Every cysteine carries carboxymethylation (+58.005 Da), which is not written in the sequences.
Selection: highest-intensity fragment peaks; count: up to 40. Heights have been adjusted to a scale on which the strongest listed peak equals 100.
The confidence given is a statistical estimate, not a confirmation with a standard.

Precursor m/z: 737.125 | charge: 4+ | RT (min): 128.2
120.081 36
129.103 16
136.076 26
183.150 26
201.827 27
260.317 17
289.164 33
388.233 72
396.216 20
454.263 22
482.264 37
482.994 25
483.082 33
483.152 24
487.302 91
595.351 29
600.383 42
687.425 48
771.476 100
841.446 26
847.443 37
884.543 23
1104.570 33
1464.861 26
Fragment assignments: y2 = 289.164, y3 = 388.233, y4 = 487.302, y5 = 600.383, y6 = 687.425, y10 = 1104.570, b5 = 482.264, b6 = 595.351
Best candidate: IDGPVISESTPIAETIM(+15.99)ASSNESLVVNR
Probability correct: 90%
Modified residues: oxidation on M17 | Elemental formula: C124H209N33O47S | Calculated mass: 2944.4699 Da | Matched intensity: 44% | Residues the ladder does not order: I1-V5, S7-A18, S19-E22, N27-R28

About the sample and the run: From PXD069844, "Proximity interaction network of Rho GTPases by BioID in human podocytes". Sample from Homo sapiens. Digestion protease: trypsin. Spectra were acquired on Orbitrap Fusion.